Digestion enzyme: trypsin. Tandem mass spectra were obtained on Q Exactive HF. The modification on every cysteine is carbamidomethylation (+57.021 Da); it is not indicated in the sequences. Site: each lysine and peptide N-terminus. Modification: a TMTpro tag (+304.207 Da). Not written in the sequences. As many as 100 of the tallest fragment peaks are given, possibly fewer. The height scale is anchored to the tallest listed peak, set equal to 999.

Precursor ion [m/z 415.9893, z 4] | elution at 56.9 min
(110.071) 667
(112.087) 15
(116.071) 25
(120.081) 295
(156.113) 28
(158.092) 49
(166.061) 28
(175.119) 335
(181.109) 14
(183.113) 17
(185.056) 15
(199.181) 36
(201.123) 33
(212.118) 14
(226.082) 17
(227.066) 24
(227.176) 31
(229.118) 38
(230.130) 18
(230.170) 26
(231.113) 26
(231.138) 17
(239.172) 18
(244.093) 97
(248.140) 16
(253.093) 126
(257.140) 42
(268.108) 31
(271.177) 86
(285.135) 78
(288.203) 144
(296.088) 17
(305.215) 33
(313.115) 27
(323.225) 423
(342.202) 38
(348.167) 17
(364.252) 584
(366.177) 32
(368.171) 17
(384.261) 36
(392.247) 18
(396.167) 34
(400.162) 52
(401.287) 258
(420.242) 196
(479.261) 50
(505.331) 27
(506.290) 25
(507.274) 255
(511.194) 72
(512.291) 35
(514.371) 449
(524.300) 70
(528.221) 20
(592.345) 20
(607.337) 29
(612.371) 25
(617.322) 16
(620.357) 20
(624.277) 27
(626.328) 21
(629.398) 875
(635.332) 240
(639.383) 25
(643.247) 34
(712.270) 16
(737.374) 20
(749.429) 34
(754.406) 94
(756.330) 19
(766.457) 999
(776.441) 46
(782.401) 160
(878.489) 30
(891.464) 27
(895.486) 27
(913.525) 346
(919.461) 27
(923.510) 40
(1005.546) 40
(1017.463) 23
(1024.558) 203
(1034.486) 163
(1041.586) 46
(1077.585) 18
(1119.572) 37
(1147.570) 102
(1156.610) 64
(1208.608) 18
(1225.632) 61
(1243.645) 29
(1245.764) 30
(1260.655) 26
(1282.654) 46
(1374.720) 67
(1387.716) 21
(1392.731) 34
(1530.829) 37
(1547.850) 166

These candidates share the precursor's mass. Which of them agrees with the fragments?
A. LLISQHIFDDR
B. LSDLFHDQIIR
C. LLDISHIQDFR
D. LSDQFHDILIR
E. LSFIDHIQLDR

Candidate D. Matched fragment ions of the b and y series: 3 for A, 9 for B, 2 for C, 15 for D and 4 for E.

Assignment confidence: very high
Annotation:
110.071 imm. H
112.087 imm. R-17
120.081 imm. F
158.092 y1-17
175.119 y1
199.181 internal IL-28
201.123 internal DI-28
227.176 internal IL
229.118 internal DI
244.093 internal DQ
253.093 internal HD
257.140 internal FH-28
271.177 y2-17
285.135 internal FH
288.203 y2
305.215 tag ion
342.202 internal DIL
366.177 internal HDI
384.261 y3-17
400.162 internal FHD
401.287 y3
479.261 internal HDIL
505.331 b2
512.291 y8-18^2+
514.371 y4
528.221 internal DQFH
612.371 y5-17
620.357 b3
629.398 y5
749.429 y6-17
766.457 y6
895.486 b5
913.525 y7
1024.558 y8-17
1041.586 y8
1119.572 a7
1147.570 b7
1156.610 y9
1225.632 y10-18
1243.645 y10
1260.655 b8